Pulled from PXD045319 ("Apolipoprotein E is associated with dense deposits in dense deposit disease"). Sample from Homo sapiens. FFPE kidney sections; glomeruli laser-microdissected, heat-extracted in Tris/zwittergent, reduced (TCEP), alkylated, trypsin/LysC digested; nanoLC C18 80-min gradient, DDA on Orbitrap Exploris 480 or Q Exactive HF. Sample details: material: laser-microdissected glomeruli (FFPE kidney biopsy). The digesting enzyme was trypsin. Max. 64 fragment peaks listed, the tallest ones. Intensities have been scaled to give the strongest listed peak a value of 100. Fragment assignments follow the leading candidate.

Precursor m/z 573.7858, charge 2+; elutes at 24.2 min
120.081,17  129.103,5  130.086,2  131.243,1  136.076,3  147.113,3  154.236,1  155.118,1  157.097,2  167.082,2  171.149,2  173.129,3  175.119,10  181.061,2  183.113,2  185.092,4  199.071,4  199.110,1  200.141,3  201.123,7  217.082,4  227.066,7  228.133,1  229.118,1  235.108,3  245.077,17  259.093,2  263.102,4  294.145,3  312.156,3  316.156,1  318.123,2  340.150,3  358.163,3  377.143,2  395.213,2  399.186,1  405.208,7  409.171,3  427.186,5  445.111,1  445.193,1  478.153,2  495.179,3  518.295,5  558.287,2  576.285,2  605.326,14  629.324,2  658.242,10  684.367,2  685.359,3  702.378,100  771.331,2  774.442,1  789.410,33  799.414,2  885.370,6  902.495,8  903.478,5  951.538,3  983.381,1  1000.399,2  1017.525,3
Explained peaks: 175.119 (y1), 405.208 (y3), 518.295 (y4), 605.326 (y5), 702.378 (y6), 789.410 (y7), 395.213 (y7++), 902.495 (y8), 1017.525 (y9), 245.077 (b2), 358.163 (b3), 445.193 (b4), 684.367 (y6-H2O), 227.066 (b2-H2O), 340.150 (b3-H2O), 427.186 (b4-H2O), 217.082 (a2), 157.097 (int(SP-CO)), 167.082 (int(SP-H2O)), 173.129 (int(LS-CO)), 183.113 (int(LS-H2O)), 185.092 (int(SP)), 201.123 (int(LS)), 229.118 (int(DL))
Possible identities:
1. EDLSPSITQ[Deamidated]R: 0.98
Modified residues: deamidation on Q9
Calculated monoisotopic mass: 1145.5564 Da
Mass error: +0.5 ppm
Share of listed intensity explained: 68%
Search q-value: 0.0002
From protein: Nidogen-1 (NID1, P14543)
Residues: 124-133
Organism: Homo sapiens